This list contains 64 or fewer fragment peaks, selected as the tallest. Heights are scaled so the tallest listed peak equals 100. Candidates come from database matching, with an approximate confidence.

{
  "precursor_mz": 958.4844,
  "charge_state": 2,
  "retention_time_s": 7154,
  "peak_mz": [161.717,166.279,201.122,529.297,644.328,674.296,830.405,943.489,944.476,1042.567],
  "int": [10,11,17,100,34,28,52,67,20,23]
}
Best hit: ISVGSDSDLVIWDPDAVK
ID confidence: probable, 90%
Chemical formula: C85H134N20O30 | Calculated monoisotopic mass: 1914.9575 Da | Bond coverage: 6 of 17 | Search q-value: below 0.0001 | Protein: Dihydropyrimidinase-related protein 3 (DPYSL3, Q14195) | Protein positions: 401-418 | Protein's organism: Homo sapiens | Measured neutral mass: 1914.954 Da
Assignments: 201.12 (b2) | 529.30 (y5) | 644.33 (y6) | 830.41 (y7) | 943.49 (y8) | 1042.57 (y9)

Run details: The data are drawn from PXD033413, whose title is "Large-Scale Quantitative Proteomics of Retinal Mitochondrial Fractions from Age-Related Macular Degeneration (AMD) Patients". The sample derives from Homo sapiens. The peptides result from digestion with trypsin. What were the spectra measured on? Orbitrap Fusion Lumos.